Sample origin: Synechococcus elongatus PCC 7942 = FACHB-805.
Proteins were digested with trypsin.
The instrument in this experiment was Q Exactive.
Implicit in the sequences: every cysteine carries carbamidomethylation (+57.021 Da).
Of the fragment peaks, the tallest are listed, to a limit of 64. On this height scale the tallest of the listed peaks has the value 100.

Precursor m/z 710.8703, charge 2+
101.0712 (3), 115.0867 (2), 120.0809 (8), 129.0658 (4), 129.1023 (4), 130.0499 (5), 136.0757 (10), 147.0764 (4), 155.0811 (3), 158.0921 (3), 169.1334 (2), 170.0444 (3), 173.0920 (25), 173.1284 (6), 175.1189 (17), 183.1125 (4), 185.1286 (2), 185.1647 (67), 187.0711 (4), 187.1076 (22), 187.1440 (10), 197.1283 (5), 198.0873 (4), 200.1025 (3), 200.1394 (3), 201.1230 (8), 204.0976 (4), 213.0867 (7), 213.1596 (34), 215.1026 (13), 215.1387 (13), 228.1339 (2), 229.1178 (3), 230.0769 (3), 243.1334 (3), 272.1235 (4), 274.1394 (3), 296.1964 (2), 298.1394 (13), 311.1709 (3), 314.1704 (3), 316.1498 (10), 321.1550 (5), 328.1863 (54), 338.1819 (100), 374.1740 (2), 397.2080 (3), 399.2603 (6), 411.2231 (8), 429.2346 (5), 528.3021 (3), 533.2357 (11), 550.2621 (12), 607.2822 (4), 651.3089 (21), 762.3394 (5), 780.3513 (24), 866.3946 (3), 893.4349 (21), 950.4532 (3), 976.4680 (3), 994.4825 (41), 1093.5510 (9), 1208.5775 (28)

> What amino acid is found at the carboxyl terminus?
Arginine (R).

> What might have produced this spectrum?
LVDVTLETPDYR
ID confidence: 0.99
Competing matches: none in contention

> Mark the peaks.
  136.0757 immonium Y
  158.0921 y1-NH3
  173.1284 VT-CO internal
  175.1189 y1
  183.1125 VT-H2O internal
  185.1647 a2
  187.1076 VD-CO internal
  187.1440 TL-CO internal
  197.1283 TL-H2O internal
  201.1230 VT internal
  213.0867 PD internal
  213.1596 b2
  215.1026 VD internal
  215.1387 TL internal
  243.1334 LE internal
  298.1394 DVT-H2O internal
  314.1704 VDV internal
  316.1498 DVT internal
  321.1550 y2-NH3
  328.1863 b3
  338.1819 y2
  429.2346 DVTL internal
  528.3021 b5
  533.2357 y4-NH3
  550.2621 y4
  651.3089 y5
  762.3394 y6-H2O
  780.3513 y6
  893.4349 y7
  976.4680 y8-H2O
  994.4825 y8
  1093.5510 y9
  1208.5775 y10

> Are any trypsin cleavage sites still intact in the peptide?
Missed sites: 0.